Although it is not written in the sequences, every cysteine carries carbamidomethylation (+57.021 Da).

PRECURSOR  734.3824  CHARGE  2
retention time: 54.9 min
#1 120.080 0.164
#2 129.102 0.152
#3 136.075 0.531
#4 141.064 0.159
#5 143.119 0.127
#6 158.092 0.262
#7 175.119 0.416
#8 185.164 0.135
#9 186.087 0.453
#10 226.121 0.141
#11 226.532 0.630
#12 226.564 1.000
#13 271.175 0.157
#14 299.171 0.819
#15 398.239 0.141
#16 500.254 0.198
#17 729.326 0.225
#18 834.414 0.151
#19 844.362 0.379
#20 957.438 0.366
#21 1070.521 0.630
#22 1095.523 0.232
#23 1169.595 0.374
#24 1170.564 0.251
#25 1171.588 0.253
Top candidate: NALVLLDNDNNPR 0.99
PTMs: none; Mass error: +1.7 ppm; Intensity explained: 48%; Bonds covered: 7 of 12; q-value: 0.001; Measured neutral mass: 1466.750 Da
What each peak is: 158.092 [a2]; 175.119 [y1]; 186.087 [b2]; 271.175 [a3]; 299.171 [b3]; 398.239 [b4]; 500.254 [y4]; 729.326 [y6]; 957.438 [y8]; 1070.521 [y9]; 1169.595 [y10]

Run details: Sample details: material: tomb wall material. The protein sample was treated with trypsin for digestion. The fragmentation method was HCD, and the measurements were made on Orbitrap Exploris 480.